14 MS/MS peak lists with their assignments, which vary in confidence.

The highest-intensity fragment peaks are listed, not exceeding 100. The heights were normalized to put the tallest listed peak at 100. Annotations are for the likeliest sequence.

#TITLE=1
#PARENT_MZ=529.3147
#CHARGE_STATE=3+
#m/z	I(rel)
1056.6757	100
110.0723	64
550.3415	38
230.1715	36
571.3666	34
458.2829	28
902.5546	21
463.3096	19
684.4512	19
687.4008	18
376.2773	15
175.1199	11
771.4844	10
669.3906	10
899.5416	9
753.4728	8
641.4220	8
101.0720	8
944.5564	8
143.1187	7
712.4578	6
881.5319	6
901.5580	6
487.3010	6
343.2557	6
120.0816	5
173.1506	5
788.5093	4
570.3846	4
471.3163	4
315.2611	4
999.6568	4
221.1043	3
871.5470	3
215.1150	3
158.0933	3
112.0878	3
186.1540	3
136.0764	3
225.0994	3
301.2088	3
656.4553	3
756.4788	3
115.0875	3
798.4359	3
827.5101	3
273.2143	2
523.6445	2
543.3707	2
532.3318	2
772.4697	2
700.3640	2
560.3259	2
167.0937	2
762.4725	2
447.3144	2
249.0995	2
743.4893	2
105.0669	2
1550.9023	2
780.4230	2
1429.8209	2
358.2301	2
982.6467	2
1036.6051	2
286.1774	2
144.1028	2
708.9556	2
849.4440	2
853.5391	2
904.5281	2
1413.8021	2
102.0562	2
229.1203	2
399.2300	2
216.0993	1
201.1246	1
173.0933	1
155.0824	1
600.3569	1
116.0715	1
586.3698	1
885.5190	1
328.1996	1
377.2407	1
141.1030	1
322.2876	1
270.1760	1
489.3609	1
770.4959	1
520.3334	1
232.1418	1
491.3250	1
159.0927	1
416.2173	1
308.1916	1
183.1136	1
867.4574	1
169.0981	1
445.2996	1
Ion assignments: y1+ +K(tmt) 376.2773; y2+ +S 463.3096; y3+ +S 550.3415; y4+ +H 687.4008; b1+ +(tmt)-L 343.2557; b2+ +D 458.2829; b3+ +L 571.3666; b4+ +L 684.4512; b5+ +S 771.4844; b6+ +Q 899.5416; b7+ +H 1036.6051; y2-H2O+ 445.2996; y3-H2O+ 532.3318; y4-H2O+ 669.3906; y5-NH3+ 798.4359; y5-H2O++ 399.2300; b5-H2O+ 753.4728; b6-H2O+ 881.5319; a1+ 315.2611; a3+ 543.3707; a4+ 656.4553; a5+ 743.4893; a6+ 871.5470; precursor-NH3+++ 523.6445; internal LS-H2O 183.1136; internal LS 201.1246; internal SQ 216.0993; internal HS 225.0994; internal DL 229.1203; imm Q 101.0720; imm H 110.0723; whole tag 230.1715
Match: (tmt)-LDLLSQHSSK(tmt)
Conf.: secure

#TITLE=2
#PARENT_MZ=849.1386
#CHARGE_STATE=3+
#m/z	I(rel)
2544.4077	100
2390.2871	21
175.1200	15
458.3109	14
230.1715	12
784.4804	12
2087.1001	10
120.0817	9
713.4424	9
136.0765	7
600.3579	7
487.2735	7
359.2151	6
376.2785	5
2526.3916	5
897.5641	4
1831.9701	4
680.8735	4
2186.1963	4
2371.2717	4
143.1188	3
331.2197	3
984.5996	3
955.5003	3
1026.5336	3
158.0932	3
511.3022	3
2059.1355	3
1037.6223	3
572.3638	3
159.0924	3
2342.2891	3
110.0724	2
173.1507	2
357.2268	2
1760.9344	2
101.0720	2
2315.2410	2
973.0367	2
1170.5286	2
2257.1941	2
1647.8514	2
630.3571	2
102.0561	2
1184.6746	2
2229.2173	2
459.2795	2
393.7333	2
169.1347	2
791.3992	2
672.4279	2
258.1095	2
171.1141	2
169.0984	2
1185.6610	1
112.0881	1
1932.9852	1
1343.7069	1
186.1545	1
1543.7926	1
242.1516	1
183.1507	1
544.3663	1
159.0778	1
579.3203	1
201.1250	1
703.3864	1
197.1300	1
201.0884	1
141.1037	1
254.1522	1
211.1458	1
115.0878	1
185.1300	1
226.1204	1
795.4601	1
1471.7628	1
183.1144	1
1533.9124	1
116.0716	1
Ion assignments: no assignments
Match: not identified

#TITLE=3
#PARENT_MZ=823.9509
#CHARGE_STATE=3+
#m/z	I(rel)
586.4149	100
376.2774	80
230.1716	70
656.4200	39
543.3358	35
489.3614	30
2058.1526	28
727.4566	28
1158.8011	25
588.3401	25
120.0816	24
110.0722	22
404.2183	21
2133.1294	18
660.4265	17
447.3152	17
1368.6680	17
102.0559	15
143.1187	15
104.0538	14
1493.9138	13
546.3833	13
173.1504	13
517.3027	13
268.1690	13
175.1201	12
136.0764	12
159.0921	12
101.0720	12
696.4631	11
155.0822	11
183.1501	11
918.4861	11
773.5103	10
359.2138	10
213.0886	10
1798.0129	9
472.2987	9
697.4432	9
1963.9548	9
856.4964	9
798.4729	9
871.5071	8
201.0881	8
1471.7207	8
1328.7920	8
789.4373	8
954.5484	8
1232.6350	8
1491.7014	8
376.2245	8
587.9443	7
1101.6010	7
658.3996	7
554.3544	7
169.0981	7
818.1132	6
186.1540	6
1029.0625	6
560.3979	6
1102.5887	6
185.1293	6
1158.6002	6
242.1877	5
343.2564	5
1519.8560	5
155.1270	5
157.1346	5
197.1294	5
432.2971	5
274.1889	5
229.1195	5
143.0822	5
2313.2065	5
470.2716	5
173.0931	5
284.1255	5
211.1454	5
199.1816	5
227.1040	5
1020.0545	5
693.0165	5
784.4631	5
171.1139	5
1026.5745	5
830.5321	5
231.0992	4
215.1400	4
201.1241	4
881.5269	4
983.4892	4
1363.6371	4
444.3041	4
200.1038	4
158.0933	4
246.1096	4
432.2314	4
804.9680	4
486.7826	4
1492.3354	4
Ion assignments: no assignments
Match: no reliable match

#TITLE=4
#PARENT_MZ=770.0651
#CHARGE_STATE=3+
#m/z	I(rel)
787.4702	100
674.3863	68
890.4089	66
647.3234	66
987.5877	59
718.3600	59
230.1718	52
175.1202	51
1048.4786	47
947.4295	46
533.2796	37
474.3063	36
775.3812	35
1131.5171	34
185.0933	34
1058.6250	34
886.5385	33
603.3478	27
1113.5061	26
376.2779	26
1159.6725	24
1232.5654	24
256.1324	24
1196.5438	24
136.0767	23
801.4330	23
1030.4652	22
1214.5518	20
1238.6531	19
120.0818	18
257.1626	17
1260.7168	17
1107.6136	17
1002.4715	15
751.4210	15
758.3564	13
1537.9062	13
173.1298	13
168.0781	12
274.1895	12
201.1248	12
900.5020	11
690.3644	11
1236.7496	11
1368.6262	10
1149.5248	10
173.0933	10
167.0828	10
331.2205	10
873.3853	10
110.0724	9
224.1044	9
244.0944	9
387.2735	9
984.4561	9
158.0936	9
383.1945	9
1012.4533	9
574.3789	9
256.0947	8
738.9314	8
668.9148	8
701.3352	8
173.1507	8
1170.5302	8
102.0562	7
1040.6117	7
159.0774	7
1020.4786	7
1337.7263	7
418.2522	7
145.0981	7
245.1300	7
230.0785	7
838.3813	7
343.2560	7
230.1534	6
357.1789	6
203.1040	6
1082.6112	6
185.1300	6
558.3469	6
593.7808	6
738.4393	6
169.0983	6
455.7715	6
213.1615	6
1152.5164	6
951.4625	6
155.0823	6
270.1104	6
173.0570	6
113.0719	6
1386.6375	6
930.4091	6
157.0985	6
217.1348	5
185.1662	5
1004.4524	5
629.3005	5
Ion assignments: no assignments
Match: not identified

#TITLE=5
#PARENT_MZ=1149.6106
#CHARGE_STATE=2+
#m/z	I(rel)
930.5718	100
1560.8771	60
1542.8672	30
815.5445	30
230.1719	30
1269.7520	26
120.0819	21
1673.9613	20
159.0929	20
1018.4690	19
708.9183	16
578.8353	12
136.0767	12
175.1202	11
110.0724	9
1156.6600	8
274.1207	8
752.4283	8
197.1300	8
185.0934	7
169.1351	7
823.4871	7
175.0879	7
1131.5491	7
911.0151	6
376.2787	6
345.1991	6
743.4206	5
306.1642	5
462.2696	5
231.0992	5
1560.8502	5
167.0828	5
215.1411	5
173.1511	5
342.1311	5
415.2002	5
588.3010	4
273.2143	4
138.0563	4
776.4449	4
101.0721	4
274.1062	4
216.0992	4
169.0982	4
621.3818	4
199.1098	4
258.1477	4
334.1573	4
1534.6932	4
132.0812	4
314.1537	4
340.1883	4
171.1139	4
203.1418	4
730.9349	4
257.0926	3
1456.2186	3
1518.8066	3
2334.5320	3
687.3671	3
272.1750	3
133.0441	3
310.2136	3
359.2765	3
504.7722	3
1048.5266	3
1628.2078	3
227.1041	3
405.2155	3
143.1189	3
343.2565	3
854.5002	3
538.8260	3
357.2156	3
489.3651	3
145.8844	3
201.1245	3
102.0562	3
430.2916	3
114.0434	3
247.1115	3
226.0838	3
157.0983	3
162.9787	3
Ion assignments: no assignments
Match: not identified

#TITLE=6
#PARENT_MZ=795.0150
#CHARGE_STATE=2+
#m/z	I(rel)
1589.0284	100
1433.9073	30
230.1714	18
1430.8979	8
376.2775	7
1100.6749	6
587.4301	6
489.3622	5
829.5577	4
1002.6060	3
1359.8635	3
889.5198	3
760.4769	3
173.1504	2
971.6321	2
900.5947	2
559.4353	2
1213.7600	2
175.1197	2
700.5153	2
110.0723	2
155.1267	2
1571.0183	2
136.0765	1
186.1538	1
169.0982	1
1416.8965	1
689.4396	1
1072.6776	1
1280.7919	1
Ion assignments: y1+ +K(tmt) 376.2775; y2+ +L 489.3622; y4+ +AE 689.4396; y5+ +A 760.4769; y6+ +E 889.5198; y7+ +I 1002.6060; b1+ +(tmt)-K(tmt) 587.4301; b2+ +I 700.5153; b3+ +E 829.5577; b4+ +A 900.5947; b5+ +A 971.6321; b6+ +E 1100.6749; b7+ +L 1213.7600; a1+ 559.4353; a6+ 1072.6776; precursor+ 1589.0284; whole tag 230.1714
Match: (tmt)-K(tmt)IEAAELK(tmt)
Conf.: secure

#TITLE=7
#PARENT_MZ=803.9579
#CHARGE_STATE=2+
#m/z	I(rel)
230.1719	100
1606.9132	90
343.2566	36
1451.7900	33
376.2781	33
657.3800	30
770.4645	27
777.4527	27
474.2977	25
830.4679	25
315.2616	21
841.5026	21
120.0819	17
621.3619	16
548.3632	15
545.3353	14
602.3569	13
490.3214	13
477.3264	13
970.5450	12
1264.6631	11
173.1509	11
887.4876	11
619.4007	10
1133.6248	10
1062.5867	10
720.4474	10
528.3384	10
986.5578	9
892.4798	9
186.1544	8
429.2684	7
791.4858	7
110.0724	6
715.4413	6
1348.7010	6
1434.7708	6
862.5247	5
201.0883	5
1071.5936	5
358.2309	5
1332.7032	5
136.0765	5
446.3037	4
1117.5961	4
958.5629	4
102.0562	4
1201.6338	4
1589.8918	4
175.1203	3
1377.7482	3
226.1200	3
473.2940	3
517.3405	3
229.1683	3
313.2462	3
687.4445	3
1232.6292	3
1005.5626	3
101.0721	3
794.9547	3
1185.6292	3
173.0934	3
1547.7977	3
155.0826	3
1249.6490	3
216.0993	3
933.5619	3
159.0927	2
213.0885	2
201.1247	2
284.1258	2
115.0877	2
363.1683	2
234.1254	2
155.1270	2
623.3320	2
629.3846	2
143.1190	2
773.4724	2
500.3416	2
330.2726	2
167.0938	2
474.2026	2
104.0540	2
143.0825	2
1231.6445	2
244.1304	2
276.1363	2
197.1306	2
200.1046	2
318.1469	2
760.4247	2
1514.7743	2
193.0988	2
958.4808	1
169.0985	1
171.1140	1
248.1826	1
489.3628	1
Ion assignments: no assignments
Match: unassigned

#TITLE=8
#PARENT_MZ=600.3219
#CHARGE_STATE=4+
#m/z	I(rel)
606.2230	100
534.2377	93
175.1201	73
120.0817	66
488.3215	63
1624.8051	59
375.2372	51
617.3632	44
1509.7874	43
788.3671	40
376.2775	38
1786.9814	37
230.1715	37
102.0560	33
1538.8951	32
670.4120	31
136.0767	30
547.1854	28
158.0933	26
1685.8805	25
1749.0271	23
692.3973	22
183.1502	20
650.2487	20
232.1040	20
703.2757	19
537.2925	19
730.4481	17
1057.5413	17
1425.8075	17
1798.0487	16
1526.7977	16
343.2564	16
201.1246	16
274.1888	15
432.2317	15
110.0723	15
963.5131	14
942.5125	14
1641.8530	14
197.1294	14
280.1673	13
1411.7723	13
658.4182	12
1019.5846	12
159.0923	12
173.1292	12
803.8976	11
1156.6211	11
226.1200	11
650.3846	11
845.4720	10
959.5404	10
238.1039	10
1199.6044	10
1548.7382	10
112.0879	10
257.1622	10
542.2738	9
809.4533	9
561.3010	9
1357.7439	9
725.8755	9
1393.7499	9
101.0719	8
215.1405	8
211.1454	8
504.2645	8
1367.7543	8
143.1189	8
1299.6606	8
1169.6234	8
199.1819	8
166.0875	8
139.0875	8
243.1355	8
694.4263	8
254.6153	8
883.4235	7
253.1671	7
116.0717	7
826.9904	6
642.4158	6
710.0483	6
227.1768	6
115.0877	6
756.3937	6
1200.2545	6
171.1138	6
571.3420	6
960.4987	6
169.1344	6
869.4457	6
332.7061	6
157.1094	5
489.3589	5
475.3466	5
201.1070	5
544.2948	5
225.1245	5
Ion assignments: no assignments
Match: unidentified

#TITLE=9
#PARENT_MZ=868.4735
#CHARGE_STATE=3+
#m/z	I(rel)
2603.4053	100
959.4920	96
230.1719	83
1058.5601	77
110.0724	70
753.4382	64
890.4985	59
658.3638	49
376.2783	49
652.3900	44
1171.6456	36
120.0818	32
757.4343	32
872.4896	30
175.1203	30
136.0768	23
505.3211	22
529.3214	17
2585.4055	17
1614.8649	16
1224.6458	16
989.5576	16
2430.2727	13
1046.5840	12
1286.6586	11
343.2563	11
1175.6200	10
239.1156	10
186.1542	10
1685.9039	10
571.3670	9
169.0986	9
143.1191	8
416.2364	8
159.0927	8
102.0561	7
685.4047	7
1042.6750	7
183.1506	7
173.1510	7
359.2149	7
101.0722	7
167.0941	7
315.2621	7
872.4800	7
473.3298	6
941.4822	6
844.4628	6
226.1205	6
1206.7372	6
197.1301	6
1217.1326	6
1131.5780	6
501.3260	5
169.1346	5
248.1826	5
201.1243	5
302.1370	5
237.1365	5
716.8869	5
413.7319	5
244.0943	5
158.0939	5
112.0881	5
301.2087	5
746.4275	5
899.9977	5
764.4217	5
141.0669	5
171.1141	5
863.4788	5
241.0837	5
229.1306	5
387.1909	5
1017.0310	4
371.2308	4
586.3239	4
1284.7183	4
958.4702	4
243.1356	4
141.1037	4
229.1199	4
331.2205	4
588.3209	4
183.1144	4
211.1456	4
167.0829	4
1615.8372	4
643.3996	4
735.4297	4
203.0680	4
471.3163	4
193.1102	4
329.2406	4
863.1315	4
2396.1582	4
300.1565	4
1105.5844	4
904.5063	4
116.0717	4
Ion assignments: y1+ +R 175.1203; y9+ 989.5576; y15++ 1017.0310; b1+ +(tmt)-L 343.2563; b3+ +LD 571.3670; b4+ +N 685.4047; b5+ +K(tmt) 1042.6750; b9+ 1614.8649; b10+ +A 1685.9039; b11++ +I 899.9977; y1-NH3+ 158.0939; y2-NH3+ 229.1306; a1+ 315.2621; precursor+ 2603.4053; imm Q 101.0722; imm R-NH3 112.0881; imm F 120.0818; imm Y 136.0768; whole tag 230.1719
Match: (tmt)-LLDNK(tmt)YYMDAINQAVFAR
Conf.: favoured

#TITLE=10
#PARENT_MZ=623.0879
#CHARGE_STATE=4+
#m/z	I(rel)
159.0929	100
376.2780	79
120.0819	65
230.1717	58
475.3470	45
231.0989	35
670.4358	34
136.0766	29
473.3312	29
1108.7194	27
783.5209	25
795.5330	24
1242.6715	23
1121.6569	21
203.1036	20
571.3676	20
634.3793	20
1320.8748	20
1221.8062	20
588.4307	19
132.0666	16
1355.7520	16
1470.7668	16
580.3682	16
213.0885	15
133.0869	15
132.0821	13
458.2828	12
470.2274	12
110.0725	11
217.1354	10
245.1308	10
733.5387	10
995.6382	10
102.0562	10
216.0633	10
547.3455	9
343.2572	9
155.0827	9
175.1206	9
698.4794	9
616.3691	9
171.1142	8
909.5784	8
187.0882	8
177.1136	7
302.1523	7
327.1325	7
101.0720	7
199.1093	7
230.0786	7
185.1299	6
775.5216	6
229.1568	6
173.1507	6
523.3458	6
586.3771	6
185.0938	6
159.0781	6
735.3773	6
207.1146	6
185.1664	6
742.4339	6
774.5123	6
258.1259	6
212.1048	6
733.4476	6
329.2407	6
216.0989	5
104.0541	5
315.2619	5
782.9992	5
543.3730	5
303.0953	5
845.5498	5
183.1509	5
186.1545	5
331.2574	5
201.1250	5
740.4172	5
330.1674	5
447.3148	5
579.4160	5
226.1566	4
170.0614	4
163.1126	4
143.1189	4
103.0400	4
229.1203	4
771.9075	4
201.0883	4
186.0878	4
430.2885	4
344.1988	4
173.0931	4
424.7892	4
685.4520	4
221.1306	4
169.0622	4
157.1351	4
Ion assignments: no assignments
Match: no reliable match

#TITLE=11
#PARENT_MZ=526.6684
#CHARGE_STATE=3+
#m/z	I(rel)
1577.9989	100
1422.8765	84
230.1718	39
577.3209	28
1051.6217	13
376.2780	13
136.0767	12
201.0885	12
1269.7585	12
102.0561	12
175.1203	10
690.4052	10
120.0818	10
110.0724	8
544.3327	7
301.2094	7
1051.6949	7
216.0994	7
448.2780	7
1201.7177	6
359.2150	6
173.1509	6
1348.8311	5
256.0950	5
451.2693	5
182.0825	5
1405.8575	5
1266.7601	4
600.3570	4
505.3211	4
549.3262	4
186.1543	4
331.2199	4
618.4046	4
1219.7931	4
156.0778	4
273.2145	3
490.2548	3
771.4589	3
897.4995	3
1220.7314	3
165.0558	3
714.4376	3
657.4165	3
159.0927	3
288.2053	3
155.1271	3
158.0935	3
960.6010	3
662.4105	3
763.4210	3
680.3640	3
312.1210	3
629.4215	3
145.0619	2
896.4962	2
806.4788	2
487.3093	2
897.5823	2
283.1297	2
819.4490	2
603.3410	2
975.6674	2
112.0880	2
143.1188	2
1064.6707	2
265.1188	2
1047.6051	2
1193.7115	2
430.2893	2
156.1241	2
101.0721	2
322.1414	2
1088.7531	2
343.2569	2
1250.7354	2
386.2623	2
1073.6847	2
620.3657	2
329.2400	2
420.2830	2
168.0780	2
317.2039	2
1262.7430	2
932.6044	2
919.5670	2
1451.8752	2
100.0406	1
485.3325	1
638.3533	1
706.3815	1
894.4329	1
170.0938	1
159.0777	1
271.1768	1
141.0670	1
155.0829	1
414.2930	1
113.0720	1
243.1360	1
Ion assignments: y1+ +K(tmt) 376.2780; y2+ +E 505.3211; y3+ +L 618.4046; y4+ +K(tmt) 975.6674; y5+ +L 1088.7531; y6+ +M 1219.7931; b1+ +(tmt)-E 359.2150; b2+ +M 490.2548; b3+ +L 603.3410; b4+ +K(tmt) 960.6010; b5+ +L 1073.6847; y2-H2O+ 487.3093; a1+ 331.2199; a4+ 932.6044; precursor+ 1577.9989; imm E 102.0561; whole tag 230.1718
Match: (tmt)-EMLK(tmt)LEK(tmt)
Conf.: probable

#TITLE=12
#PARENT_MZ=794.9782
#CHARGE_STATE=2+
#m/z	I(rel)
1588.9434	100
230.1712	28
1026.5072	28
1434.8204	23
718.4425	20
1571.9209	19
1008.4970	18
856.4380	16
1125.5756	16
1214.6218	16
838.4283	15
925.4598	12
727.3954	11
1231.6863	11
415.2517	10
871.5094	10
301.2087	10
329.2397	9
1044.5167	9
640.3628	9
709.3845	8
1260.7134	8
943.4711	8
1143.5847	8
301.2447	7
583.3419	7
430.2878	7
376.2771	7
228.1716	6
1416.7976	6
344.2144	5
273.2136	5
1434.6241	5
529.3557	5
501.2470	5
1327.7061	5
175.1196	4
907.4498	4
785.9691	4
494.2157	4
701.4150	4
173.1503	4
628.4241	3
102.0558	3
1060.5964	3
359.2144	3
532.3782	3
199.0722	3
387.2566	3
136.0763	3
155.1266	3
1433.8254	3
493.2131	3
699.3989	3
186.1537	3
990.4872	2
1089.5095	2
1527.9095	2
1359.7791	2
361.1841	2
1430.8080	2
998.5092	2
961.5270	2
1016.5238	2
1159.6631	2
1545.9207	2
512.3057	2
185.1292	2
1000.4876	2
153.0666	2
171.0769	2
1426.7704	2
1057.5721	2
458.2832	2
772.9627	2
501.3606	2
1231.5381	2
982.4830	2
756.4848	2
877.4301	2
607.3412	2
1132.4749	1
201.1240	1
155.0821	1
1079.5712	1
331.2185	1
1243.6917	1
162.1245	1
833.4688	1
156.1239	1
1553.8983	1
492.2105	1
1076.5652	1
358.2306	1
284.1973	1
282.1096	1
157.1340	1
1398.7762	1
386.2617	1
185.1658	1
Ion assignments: y1+ +K(tmt) 376.2771; y2+ +R 532.3782; y4+ +GE 718.4425; y5+ +D 833.4688; y6+ +Q 961.5270; y7+ +V 1060.5964; y8+ +V 1159.6631; y9+ +T 1260.7134; b1+ +(tmt)-V 329.2397; b2+ +T 430.2878; b3+ +V 529.3557; b4+ +V 628.4241; b5+ +Q 756.4848; b6+ +D 871.5094; b8+ +GE 1057.5721; b9++ +R 607.3412; y4-NH3+ 701.4150; y9-NH3+ 1243.6917; a1+ 301.2447; a3+ 501.3606; precursor-H2O++ 785.9691; precursor+ 1588.9434; imm E 102.0558; whole tag 230.1712
Match: (tmt)-VTVVQDGERK(tmt)
Conf.: probable

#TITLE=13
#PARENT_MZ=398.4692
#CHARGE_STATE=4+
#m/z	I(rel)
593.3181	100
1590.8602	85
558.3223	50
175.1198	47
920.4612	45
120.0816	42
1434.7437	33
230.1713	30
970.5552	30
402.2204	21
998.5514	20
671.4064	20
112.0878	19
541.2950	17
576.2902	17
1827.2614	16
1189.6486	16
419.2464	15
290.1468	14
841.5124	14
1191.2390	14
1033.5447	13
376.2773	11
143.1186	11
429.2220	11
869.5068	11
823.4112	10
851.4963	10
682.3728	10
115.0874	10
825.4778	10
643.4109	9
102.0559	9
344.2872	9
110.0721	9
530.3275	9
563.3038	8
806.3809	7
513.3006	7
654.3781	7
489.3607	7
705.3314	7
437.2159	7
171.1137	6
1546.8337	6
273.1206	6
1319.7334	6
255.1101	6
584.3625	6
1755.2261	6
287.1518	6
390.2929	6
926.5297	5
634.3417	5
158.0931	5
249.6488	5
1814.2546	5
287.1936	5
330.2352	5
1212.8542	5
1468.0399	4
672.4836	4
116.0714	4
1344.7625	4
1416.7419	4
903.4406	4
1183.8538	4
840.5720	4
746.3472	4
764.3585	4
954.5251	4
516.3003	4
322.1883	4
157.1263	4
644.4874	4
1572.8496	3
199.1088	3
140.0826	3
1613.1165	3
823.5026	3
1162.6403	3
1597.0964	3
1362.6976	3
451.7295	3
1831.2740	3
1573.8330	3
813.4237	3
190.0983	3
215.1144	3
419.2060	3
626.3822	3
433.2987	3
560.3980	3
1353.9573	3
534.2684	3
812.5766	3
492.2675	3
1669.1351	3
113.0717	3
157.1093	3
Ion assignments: y1+ +R 175.1198; y2+ +D 290.1468; y4+ +FR 593.3181; y6+ +TE 823.4112; y7+ +P 920.4612; y8+ +L 1033.5447; y9+ +R 1189.6486; b1+ +(tmt)-G 287.1936; b2+ +D 402.2204; b3+ +R 558.3223; b4+ +L 671.4064; b6+ +PT 869.5068; b7+ +E 998.5514; b10+ +FRD 1416.7419; y1-H2O+ 157.1093; y1-NH3+ 158.0931; y2-NH3+ 273.1206; y3-NH3+ 429.2220; y3-NH3++ 215.1144; y4-NH3+ 576.2902; y5-NH3+ 705.3314; y6-NH3+ 806.3809; y7-NH3+ 903.4406; y7-H2O++ 451.7295; b3-NH3+ 541.2950; b4-NH3+ 654.3781; b6-H2O+ 851.4963; a3+ 530.3275; a4+ 643.4109; a6+ 841.5124; a7+ 970.5552; precursor+ 1590.8602; internal PT-CO 171.1137; internal PT 199.1088; internal FRD 419.2060; internal TEFR 534.2684; internal PTEFRD 746.3472; imm E 102.0559; imm R-NH3 112.0878; imm F 120.0816; whole tag 230.1713
Match: (tmt)-GDRLPTEFRDR
Conf.: secure

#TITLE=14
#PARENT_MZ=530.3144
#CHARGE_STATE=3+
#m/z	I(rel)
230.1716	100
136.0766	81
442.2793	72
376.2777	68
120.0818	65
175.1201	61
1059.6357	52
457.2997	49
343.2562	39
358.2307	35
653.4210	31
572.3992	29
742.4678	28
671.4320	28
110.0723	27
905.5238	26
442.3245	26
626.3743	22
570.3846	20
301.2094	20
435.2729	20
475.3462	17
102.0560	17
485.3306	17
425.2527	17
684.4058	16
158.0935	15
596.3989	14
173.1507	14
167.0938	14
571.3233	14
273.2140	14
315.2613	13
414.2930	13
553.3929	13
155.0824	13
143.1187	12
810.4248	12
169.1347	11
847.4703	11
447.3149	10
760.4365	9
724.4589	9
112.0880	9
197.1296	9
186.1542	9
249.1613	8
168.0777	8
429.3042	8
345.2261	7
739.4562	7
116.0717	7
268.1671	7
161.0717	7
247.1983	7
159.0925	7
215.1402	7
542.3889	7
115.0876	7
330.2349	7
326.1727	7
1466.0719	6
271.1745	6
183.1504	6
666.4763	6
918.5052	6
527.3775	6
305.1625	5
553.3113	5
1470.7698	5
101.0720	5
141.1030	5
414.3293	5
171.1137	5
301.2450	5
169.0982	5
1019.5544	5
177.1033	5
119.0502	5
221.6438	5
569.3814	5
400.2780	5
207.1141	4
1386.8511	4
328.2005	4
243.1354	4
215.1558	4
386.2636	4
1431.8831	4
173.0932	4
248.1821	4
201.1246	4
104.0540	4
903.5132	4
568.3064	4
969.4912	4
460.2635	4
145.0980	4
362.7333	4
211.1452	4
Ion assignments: y1+ +R 175.1201; y3+ +GL 345.2261; y4+ +P 442.2793; y4++ 221.6438; y5+ +E 571.3233; y6+ +L 684.4058; y7+ +Y 847.4703; y8+ +A 918.5052; y9+ +T 1019.5544; b1+ +(tmt)-Q 358.2307; b2+ +V 457.2997; b3+ +I 570.3846; b4+ +T 671.4320; b5+ +A 742.4678; y1-NH3+ 158.0935; y2-NH3+ 271.1745; y3-NH3+ 328.2005; y4-NH3+ 425.2527; y5-H2O+ 553.3113; b4-H2O+ 653.4210; b5-H2O+ 724.4589; a1+ 330.2349; a2+ 429.3042; a3+ 542.3889; internal PGL 268.1671; imm Q 101.0720; imm E 102.0560; imm R-NH3 112.0880; imm Y 136.0766; whole tag 230.1716
Match: (tmt)-QVITAYLEPGLR
Conf.: secure

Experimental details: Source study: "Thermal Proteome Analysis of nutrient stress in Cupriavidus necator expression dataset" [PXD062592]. The specimen is from Cupriavidus necator H16. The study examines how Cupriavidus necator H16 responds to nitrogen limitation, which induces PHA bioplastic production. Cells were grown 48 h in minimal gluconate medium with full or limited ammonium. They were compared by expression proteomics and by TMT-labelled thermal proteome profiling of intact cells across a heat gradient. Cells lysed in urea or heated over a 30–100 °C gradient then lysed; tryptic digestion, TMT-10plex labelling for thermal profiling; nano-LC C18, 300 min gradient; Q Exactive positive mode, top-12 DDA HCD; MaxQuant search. The enzyme used for digestion was trypsin. Instrument used: Q Exactive. Fragment m/z values are singly charged equivalents where a charge could be assigned, and as recorded otherwise.